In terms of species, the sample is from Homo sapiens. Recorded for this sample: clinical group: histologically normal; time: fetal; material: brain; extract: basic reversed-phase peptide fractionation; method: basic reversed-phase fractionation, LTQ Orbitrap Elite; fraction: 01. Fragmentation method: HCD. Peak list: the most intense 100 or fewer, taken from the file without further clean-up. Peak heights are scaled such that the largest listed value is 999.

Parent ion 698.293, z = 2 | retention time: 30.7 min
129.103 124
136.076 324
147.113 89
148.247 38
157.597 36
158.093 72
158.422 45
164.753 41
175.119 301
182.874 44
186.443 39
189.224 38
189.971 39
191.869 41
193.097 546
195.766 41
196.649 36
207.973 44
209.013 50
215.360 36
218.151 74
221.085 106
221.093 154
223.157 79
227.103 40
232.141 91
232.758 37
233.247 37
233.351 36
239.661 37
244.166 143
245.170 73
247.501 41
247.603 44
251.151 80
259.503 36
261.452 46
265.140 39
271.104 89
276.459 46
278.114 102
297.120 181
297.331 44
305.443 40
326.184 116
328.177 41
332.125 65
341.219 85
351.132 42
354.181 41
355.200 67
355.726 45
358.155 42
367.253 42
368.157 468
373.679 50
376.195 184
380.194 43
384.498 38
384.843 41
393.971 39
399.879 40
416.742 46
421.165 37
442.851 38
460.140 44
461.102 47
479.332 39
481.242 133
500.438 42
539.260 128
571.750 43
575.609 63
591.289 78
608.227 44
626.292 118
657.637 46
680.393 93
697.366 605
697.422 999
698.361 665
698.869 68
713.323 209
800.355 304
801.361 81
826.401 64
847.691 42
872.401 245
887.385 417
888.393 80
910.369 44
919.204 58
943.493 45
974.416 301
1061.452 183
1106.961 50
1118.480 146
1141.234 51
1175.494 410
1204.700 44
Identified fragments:
136.076 → immonium Y
158.093 → y1-NH3
175.119 → y1
193.097 → a2
221.093 → b2
232.141 → y2
278.114 → b3
376.195 → y4
539.260 → y5
626.292 → y6
713.323 → y7
800.355 → y8
801.361 → y8 isotope
887.385 → y9
888.393 → y9 isotope
974.416 → y10
1061.452 → y11
1118.480 → y12
1175.494 → y13
Putative peptide: GYGGSSSSSSYGSGR (0.99)
Theoretical neutral mass: 1394.5699 Da
Precursor neutral mass: 1394.571 Da